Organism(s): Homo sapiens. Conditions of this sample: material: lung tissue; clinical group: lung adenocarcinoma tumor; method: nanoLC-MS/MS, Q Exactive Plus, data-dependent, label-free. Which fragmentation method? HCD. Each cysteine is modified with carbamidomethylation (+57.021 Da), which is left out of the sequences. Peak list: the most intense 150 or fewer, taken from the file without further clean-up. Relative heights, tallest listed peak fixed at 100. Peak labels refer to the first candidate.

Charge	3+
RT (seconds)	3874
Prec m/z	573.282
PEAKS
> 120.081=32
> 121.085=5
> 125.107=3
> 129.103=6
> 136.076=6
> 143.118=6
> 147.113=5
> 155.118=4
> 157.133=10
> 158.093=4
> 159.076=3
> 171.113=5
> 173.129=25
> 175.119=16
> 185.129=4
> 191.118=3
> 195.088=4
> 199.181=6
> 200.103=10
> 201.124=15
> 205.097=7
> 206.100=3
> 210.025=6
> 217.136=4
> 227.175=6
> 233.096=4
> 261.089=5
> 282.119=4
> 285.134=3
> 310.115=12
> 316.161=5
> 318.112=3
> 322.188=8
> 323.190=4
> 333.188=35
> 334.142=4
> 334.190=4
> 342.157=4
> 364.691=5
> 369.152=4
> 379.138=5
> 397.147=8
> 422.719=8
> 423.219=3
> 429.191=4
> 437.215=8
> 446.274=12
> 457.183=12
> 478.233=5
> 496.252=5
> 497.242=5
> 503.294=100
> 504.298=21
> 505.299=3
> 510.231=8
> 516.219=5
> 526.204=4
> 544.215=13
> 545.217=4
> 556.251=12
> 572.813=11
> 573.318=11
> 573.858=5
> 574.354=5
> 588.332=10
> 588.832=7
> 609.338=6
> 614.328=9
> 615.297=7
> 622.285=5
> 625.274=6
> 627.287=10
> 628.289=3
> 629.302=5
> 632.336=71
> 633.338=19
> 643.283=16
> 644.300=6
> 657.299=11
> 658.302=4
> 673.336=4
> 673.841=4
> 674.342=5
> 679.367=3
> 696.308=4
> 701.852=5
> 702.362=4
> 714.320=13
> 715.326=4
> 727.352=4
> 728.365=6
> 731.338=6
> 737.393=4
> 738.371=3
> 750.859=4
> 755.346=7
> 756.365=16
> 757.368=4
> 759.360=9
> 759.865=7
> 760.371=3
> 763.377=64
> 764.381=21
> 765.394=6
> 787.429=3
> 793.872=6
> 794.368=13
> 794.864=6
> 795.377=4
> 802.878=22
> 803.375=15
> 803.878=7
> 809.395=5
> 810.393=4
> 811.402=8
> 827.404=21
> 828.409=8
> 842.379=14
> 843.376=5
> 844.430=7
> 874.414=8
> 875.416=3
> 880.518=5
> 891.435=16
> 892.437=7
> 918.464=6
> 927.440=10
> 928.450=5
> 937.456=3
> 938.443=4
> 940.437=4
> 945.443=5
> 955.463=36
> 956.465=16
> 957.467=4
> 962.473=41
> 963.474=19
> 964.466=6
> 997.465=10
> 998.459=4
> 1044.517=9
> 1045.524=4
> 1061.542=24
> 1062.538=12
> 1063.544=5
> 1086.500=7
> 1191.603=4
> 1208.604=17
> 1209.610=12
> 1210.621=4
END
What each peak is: 175.119 (y_1); 333.188 (y_3); 446.274 (y_4); 503.294 (y_5); 632.336 (y_6); 763.377 (y_7); 891.435 (y_8); 962.473 (y_9); 1061.542 (y_10); 1208.604 (y_11); 673.336 (y_12++); 701.852 (y_13++); 759.360 (y_14++); 802.878 (y_15++); 201.124 (b_2); 510.231 (b_5); 657.299 (b_6); 756.365 (b_7); 827.404 (b_8); 955.463 (b_9); 478.233 (b_9++); 1086.500 (b_10); 158.093 (y_1-NH3); 316.161 (y_3-NH3); 614.328 (y_6-H2O); 874.414 (y_8-NH3); 437.215 (y_8-H2O++); 945.443 (y_9-NH3); 1044.517 (y_10-NH3); 793.872 (y_15-H2O++); 794.368 (y_15-NH3++); 809.395 (b_8-H2O); 937.456 (b_9-H2O); 938.443 (b_9-NH3); 173.129 (a_2); 629.302 (a_6); 143.118 (int(VA-CO)); 159.076 (int(GT)); 171.113 (int(VA)); 195.088 (int(GH)); 200.103 (int(AQ)); 233.096 (int(ME-CO)); 261.089 (int(ME)); 285.134 (int(HF)); 310.115 (int(N(deam)GH)); 318.112 (int(MEG)); 342.157 (int(GHF)); 397.147 (int(SN(deam)GH)); 457.183 (int(N(deam)GHF)); 120.081 (imm. F); 121.085 (imm. F isotope); 334.190 (y_3 isotope); 504.298 (y_5 isotope); 505.299 (y_5 2nd isotope); 633.338 (y_6 isotope); 658.302 (b_6 isotope); 673.841 (y_12++ isotope); 674.342 (y_12++ 2nd isotope); 757.368 (b_7 isotope); 759.865 (y_14++ isotope); 760.371 (y_14++ 2nd isotope); 764.381 (y_7 isotope); 794.864 (y_15-NH3++ isotope); 803.375 (y_15++ isotope); 803.878 (y_15++ 2nd isotope); 810.393 (b_8-H2O isotope); 828.409 (b_8 isotope); 875.416 (y_8-NH3 isotope); 892.437 (y_8 isotope); 956.465 (b_9 isotope); 957.467 (b_9 2nd isotope); 963.474 (y_9 isotope); 1045.524 (y_10-NH3 isotope); 1062.538 (y_10 isotope); 1063.544 (y_10 2nd isotope); 1209.610 (y_11 isotope); 1210.621 (y_11 2nd isotope)
Peptide matches:
  LSN(deam)GHFVAQMEGLGTR, 99%
PTMs: deamidation on N3
Molecular formula: C73H116N22O24S
Calculated monoisotopic mass: 1716.8254 Da
Bonds covered: 14 of 15
Source protein: Laminin subunit alpha-5 (LAMA5, O15230)
Protein positions: 3396-3411
Species: Homo sapiens
Precursor neutral mass: 1716.824 Da